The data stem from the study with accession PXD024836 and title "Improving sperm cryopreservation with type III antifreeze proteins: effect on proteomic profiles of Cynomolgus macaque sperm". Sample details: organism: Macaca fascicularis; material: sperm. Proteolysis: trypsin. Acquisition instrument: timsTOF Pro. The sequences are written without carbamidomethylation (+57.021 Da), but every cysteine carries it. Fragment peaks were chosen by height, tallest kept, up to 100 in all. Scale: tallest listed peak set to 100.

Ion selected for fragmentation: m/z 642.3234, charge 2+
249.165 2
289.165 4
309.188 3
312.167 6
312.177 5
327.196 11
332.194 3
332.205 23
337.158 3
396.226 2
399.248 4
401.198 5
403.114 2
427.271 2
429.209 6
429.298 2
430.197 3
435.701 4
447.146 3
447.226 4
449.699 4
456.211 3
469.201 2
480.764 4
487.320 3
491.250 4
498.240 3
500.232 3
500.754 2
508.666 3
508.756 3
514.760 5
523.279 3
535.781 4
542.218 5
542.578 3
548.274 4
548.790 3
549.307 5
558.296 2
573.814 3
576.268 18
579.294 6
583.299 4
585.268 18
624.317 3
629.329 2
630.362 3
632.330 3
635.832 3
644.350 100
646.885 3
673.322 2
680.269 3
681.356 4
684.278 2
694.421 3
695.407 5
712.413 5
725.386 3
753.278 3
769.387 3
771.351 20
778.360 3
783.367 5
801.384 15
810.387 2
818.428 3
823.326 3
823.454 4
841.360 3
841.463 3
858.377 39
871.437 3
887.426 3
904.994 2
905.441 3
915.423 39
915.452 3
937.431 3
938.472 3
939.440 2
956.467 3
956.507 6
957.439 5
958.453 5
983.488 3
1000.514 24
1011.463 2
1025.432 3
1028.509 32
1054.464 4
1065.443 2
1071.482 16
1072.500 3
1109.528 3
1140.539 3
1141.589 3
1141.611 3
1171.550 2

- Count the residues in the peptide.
  Its length is 11 residues.

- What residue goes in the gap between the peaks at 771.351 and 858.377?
  Taking the difference yields 87.026, in agreement with serine (S), residue mass 87.032.

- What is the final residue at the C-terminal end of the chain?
  Arginine (R)

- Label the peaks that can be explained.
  {"y2+": 312.18, "y4+": 498.24, "y5+": 585.27, "y6+": 771.35, "y7+": 858.38, "y8+": 957.44, "y9+": 1071.48, "b3+": 327.20, "b10+": 1109.53, "y7-NH3+": 841.36, "y8-H2O+": 939.44, "y9-NH3+": 1054.46, "b3-H2O+": 309.19, "b6-H2O+": 681.36, "b7-NH3+": 769.39}

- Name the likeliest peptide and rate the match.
  IVNVSWSADHR (0.99)

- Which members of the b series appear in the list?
  b3 and b10.